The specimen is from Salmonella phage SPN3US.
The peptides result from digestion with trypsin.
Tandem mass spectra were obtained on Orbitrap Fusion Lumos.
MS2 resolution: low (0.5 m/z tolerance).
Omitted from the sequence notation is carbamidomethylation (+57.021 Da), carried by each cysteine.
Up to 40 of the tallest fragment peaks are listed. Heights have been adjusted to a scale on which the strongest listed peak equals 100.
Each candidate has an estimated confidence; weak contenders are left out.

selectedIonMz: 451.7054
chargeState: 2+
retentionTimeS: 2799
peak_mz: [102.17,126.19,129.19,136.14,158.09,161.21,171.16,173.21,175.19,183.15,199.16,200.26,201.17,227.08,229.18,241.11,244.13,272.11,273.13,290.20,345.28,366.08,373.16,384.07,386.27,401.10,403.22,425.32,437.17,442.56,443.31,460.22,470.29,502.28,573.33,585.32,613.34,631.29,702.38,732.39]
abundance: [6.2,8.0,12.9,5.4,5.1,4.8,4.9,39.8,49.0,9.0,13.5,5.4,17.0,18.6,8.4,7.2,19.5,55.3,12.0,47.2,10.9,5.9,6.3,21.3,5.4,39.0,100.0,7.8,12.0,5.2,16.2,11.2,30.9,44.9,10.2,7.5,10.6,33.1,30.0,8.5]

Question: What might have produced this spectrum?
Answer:
#1 CQ(-nh3)EVIDR (prob. 90%)

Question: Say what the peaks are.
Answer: 403.22 -> y3 | 272.11 -> b2 | 175.19 -> y1 | 290.20 -> y2 | 502.28 -> y4 | 401.10 -> b3 | 631.29 -> y5 | 384.07 -> b3-17 | 244.13 -> a2 | 613.34 -> b5 or y5-18 | 585.32 -> a5 | 373.16 -> a3 | 386.27 -> y3-17 | 158.09 -> y1-17